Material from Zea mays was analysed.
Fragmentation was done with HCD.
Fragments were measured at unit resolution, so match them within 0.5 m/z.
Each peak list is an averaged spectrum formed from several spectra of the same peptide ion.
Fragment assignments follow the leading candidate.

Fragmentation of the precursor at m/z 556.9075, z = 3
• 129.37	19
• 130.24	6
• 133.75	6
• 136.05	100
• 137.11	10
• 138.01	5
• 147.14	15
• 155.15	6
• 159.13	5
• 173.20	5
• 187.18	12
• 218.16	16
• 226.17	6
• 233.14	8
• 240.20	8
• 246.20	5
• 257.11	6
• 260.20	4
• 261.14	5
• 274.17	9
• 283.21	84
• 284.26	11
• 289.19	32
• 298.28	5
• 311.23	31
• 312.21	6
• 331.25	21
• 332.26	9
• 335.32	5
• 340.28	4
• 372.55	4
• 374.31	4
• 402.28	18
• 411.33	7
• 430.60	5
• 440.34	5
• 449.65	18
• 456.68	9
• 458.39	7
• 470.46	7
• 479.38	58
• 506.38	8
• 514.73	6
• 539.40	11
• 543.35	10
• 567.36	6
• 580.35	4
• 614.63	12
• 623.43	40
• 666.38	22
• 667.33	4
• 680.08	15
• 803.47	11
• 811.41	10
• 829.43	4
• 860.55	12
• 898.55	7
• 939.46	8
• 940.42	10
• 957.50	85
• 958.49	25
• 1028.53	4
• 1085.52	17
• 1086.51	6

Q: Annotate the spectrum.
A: 136.05 immonium Y; 147.14 y1; 260.20 y2-18; 261.14 y2-17; 283.21 a2; 311.23 b2; 335.32 y3; 402.28 y7(2+); 479.38 y9(2+); 506.38 y5; 514.73 y10(2+); 543.35 y11(2+); 623.43 y12(2+); 666.38 y6; 667.33 y6 13C; 680.08 y13(2+); 803.47 y7; 860.55 y8; 940.42 y9-17; 957.50 y9; 958.49 y9 13C; 1028.53 y10; 1085.52 y11; 1086.51 y11 13C

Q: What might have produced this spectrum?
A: YFIC[Carbamidomethyl]GAPGHC[Carbamidomethyl]GNGMK, probability 99%

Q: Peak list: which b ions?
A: b2.

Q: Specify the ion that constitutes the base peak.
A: The signal at m/z 136.05 corresponds to immonium Y, namely the immonium ion of tyrosine.

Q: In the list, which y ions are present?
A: y1, y3, y5, y6, y7, y8, y9, y10, y11, y12 and y13.